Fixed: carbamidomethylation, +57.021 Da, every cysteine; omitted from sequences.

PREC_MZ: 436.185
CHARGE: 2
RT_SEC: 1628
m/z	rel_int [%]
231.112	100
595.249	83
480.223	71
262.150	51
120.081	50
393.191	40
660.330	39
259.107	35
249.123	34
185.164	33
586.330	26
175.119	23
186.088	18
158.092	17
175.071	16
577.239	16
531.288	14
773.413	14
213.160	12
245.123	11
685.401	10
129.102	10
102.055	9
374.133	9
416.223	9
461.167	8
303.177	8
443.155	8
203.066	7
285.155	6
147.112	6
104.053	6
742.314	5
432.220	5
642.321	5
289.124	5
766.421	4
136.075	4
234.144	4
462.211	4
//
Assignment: EFDSMSR, probability 99%
Chemical formula: C35H54N10O14S; Calculated monoisotopic mass: 870.3542 Da; Matched intensity: 60%; Observed mass: 870.355 Da; Residues the ladder does not order: none
Interpreted peaks: 102.06 [a1], 104.05 [imm. M], 120.08 [imm. F], 158.09 [y1-NH3], 175.07 [int(DS-CO)], 175.12 [y1], 203.07 [int(DS)], 245.12 [y2-NH3], 249.12 [a2], 259.11 [b2-H2O], 262.15 [y2], 289.12 [y5-H2O^2], 374.13 [b3-H2O], 393.19 [y3], 461.17 [b4-H2O], 462.21 [y4-H2O], 480.22 [y4], 577.24 [y5-H2O], 595.25 [y5], 742.31 [y6]
Likely also present: VLEVEQR, charge 2, m/z 436.75; its peaks: 213.16 [b2], 303.18 [y2], 432.22 [y3], 531.29 [y4], 660.33 [y5], 773.41 [y6]

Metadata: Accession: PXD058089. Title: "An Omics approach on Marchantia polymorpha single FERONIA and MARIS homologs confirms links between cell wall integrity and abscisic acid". The sample is from Marchantia polymorpha. Cleavage enzyme: trypsin. The spectra come from Q Exactive Plus, and fragmentation was by HCD.